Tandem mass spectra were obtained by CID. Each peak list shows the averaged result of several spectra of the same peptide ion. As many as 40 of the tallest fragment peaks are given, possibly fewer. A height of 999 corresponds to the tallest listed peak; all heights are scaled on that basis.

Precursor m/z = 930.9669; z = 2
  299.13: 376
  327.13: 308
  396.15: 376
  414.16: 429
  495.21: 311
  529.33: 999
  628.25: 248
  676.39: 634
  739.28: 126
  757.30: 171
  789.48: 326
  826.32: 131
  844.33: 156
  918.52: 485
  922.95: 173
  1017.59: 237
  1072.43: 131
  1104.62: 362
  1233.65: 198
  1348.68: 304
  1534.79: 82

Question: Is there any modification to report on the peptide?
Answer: No, there is none to report.

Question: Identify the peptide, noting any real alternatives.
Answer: YYSVDESVELFPTLAK
Probability correct: 99%

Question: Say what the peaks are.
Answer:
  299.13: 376 [a2]
  327.13: 308 [b2]
  396.15: 376 [b3-H2O]
  414.16: 429 [b3]
  495.21: 311 [b4-H2O]
  529.33: 999 [y5]
  628.25: 248 [b5]
  676.39: 634 [y6]
  739.28: 126 [b6-H2O]
  757.30: 171 [b6]
  789.48: 326 [y7]
  826.32: 131 [b7-H2O]
  844.33: 156 [b7]
  918.52: 485 [y8]
  922.95: 173 [unknown]
  1017.59: 237 [y9]
  1072.43: 131 [b9]
  1104.62: 362 [y10]
  1233.65: 198 [y11]
  1348.68: 304 [y12]
  1534.79: 82 [y14]

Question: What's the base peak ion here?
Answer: Peak m/z 529.33 -> y5: the last 5 residues (PTLAK), charge 1+.

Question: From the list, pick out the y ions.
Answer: y5, y6, y7, y8, y9, y10, y11, y12 and y14.